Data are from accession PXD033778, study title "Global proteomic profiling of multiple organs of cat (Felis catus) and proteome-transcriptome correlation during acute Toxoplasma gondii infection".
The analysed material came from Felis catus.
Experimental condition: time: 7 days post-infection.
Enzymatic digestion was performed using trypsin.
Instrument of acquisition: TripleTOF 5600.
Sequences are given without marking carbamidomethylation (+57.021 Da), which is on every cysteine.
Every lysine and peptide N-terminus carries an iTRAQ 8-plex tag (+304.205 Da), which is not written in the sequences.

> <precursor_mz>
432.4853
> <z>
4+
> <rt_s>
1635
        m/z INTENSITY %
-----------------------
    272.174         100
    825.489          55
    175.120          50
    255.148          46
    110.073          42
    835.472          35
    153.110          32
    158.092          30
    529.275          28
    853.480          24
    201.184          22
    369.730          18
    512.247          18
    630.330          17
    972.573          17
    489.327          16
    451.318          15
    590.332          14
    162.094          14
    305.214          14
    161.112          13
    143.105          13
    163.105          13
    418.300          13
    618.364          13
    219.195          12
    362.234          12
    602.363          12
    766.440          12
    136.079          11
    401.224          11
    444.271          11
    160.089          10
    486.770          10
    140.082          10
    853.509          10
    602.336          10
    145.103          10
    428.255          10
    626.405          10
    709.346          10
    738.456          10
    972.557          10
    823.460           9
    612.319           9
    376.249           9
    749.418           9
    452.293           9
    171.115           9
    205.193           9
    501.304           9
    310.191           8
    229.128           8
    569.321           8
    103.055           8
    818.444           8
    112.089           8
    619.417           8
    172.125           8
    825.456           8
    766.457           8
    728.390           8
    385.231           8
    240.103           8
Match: RTGFSFPTQEPR
Match probability: 99%
Modified residues: only the fixed ones | Chemical formula: C70[13C]7H119N22[15N]O22 | Calculated mass: 1725.9105 Da | Precursor error: +0.9 ppm | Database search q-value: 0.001 | From protein: Sorbin and SH3 domain containing 3 (SORBS3, A0ABI8A3M1) | Neutral mass: 1725.912 Da
Fragment annotation: 112.09 is imm. R-NH3, 158.09 is y1-NH3, 175.12 is y1, 255.15 is y2-NH3, 272.17 is y2, 305.21 is intact tag, 310.19 is b3++, 401.22 is y3, 512.25 is y4-NH3, 529.28 is y4, 602.36 is b3-NH3, 612.32 is y5-H2O, 630.33 is y5, 728.39 is b10++, 738.46 is a4, 749.42 is b4-NH3, 766.46 is b4, 825.49 is a5, 835.47 is b5-H2O, 853.48 is b5